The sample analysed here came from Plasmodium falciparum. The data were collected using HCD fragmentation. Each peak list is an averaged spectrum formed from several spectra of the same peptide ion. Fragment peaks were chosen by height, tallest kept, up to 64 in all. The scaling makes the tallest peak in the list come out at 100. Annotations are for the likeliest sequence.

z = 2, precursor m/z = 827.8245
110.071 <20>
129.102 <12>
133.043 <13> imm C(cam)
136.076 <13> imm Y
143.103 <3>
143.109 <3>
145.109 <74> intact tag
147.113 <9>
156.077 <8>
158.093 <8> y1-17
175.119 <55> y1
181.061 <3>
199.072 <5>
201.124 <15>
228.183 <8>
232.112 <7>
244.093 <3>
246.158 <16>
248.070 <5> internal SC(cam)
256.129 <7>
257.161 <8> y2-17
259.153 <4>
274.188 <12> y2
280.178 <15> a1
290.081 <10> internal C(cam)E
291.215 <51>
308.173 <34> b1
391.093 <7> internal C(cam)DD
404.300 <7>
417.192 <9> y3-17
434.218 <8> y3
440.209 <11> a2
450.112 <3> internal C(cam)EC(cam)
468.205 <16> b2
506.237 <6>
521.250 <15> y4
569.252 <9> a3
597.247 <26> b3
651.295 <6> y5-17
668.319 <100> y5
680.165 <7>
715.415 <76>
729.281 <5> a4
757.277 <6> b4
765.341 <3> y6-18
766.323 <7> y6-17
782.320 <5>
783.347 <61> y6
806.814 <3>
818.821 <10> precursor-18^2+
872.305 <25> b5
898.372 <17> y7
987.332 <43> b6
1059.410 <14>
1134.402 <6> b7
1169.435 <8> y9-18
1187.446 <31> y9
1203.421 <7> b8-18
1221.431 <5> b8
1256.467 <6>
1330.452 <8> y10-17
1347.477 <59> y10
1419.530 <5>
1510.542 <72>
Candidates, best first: {"(itraq4)-YC(cam)EC(cam)DDFSC(cam)VR": "almost certain"}
PTMs: an iTRAQ 4-plex tag on the N-terminus, carbamidomethylation on C2, carbamidomethylation on C4 and carbamidomethylation on C9
Molecular formula: C64[13C]3H99N18[15N]O24S3
Intensity explained: 67%
Bonds covered: 10 of 10